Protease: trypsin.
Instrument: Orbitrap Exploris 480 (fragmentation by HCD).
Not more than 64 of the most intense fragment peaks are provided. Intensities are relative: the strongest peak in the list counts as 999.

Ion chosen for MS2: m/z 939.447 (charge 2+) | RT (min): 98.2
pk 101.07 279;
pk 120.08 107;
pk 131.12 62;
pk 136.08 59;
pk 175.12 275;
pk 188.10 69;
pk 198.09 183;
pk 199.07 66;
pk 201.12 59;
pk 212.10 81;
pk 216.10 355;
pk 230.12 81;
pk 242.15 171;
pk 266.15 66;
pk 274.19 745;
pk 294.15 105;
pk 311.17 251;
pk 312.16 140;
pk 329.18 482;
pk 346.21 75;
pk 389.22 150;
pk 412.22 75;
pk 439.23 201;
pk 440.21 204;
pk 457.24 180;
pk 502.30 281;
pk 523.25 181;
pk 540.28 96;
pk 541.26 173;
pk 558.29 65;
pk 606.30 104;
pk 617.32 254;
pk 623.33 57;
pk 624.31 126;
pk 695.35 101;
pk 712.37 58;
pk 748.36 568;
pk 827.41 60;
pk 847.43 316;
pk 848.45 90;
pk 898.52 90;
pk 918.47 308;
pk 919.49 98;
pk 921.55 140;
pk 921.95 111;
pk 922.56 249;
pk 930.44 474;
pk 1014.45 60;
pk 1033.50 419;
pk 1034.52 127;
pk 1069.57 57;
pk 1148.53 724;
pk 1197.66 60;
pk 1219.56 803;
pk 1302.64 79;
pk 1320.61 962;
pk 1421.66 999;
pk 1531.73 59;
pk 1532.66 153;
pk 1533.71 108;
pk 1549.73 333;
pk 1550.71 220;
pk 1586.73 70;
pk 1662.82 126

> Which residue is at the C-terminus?
Arginine, i.e. R.

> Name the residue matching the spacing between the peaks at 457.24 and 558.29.
The gap equals 101.05 and corresponds to threonine (T), which has a residue mass of 101.05.

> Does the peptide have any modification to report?
No, none to report.

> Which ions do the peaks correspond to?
{"1421.66": "y13+", "1320.61": "y12+", "1219.56": "y11+", "274.19": "y2+", "1148.53": "y10+", "748.36": "y6+", "329.18": "b3+", "930.44": "precursor-H2O++", "1033.50": "y9+", "216.10": "b2+", "1549.73": "y14+", "847.43": "y7+", "918.47": "y8+", "502.30": "y4+", "101.07": "a1+", "175.12": "y1+", "617.32": "y5+", "311.17": "b3-H2O+", "440.21": "b4-NH3+", "439.23": "b4-H2O+", "198.09": "b2-H2O+", "457.24": "b4+", "541.26": "b5-NH3+", "242.15": "internal-LQ", "389.22": "y3+", "312.16": "b3-NH3+", "1662.82": "y15+", "540.28": "b5-H2O+", "212.10": "internal-QT-H2O", "230.12": "internal-QT", "188.10": "a2+", "199.07": "b2-NH3+", "558.29": "b5+", "1014.45": "b10-NH3+", "201.12": "internal-SL", "712.37": "b7-H2O+"}

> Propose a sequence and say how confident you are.
QSLQTTADDAVMDLDVR
Reliability: 99%

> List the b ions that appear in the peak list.
b2, b3, b4 and b5.

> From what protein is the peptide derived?
Transmembrane protein (RL2654, Q1MFY1, Rhizobium johnstonii), residues 445 to 461; the same sequence is also encoded elsewhere (other genes: 13).

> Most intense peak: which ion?
The identity of the m/z 1421.66 peak is y13+: the last 13 residues (TTADDAVMDLDVR), charge 1+.